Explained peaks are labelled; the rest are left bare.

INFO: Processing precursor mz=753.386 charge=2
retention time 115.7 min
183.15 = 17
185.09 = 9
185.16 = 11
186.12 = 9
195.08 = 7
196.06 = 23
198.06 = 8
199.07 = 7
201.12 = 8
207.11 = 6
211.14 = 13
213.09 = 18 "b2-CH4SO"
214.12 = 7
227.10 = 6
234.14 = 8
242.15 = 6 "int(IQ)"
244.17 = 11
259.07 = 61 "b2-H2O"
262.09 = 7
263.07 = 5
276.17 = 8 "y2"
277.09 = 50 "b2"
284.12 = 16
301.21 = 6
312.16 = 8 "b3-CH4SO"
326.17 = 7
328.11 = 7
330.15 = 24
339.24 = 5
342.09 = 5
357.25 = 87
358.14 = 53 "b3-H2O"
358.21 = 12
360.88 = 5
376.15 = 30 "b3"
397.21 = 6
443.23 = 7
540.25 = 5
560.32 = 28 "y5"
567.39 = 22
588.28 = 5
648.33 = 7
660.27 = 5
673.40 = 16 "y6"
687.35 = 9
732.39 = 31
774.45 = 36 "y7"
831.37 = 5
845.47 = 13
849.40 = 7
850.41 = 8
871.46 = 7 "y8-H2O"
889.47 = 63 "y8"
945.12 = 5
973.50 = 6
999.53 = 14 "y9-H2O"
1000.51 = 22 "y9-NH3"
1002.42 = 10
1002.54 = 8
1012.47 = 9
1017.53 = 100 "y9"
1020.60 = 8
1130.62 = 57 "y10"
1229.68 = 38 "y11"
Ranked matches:
1. EM(ox)VIQDTLGNITR - near certain
Molecular formula: C62H108N18O23S
Theoretical neutral mass: 1504.7555 Da
Share of listed intensity explained: 55%
Bonds covered: 8 of 12
Neutral mass: 1504.757 Da
Order not fixed by the main ion series: E1-M2, G9-I11, T12-R13

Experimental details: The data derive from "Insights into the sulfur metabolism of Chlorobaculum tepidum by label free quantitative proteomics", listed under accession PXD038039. Organism of origin: Chlorobaculum tepidum TLS. The sample: material: whole cell lysate; time: 40 hours post incubation. For digestion, trypsin was used. MS2 fragmentation method: HCD.